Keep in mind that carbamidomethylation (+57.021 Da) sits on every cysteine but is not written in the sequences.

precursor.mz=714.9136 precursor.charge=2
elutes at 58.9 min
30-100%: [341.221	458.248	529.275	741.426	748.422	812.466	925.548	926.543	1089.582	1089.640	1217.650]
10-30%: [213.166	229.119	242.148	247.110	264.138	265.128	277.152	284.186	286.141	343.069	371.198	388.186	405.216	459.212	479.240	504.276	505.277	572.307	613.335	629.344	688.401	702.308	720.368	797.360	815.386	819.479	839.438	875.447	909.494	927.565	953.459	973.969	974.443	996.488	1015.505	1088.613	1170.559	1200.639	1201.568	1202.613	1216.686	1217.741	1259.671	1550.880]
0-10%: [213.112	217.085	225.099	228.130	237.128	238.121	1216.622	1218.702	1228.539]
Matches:
1. VIQYLALVASSHK - 99%
Modified residues: none
Chemical formula: C66H109N17O18
Share of listed intensity explained: 33%
Order taken from the database: V1-I2, L7-V8, A9-S10, S11-K13
What each peak is:
  341.22 b3
  371.20 y3
  405.22 IQY internal
  504.28 b4
  529.28 y5
  688.40 b6
  741.43 y7
  812.47 y8
  925.55 y9
  1088.61 y10
  1216.69 y11

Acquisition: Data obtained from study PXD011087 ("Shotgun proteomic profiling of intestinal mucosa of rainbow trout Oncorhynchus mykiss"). Sample: Oncorhynchus mykiss. Conditions of this sample: material: posterior intestinal mucosa; treatment: mock exposure (sterile tryptic soya broth); time: 3 days post exposure; extract: FASP tryptic digest. Proteins were proteolysed with trypsin. Instrument used: TripleTOF 5600.